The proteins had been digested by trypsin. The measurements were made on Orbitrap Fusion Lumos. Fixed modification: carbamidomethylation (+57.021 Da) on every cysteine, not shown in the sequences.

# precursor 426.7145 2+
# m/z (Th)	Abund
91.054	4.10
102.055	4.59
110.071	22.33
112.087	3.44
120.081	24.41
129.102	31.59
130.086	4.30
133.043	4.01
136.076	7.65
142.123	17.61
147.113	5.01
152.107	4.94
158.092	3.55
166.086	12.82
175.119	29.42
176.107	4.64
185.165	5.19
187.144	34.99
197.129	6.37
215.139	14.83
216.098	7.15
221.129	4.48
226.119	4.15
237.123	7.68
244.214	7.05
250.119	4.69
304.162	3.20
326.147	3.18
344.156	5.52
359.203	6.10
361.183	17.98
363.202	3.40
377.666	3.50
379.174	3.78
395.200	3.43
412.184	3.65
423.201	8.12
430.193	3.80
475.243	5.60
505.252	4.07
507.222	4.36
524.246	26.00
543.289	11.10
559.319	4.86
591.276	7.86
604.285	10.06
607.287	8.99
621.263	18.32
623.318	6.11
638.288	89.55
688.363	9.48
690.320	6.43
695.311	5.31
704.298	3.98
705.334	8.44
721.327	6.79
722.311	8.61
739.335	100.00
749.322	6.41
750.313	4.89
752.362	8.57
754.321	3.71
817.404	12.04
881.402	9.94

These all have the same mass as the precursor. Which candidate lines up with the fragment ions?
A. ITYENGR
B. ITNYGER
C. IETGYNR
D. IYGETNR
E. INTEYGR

ITNYGER, candidate B. How many b and y ions match? 4 for A, 7 for B, 2 for C, 2 for D and 4 for E.

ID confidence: near certain
Annotated peaks:
739.335	y6+
638.288	y5+
187.144	a2+
175.119	y1+
524.246	y4+
621.263	y5-NH3+
361.183	y3+
215.139	b2+
722.311	y6-NH3+
136.076	imm. Y
216.098	TN internal
721.327	y6-H2O+
197.129	b2-H2O+
344.156	y3-NH3+
102.055	imm. E
507.222	y4-NH3+
158.092	y1-NH3+
112.087	imm. R-NH3
304.162	y2+
Further peaks fit a co-eluting peptide: VGDKEESIM[+15.9949]TR/3 at m/z 427.54, with y3+ 423.201, y5+ 623.318, y6+ 752.362, y7+ 881.402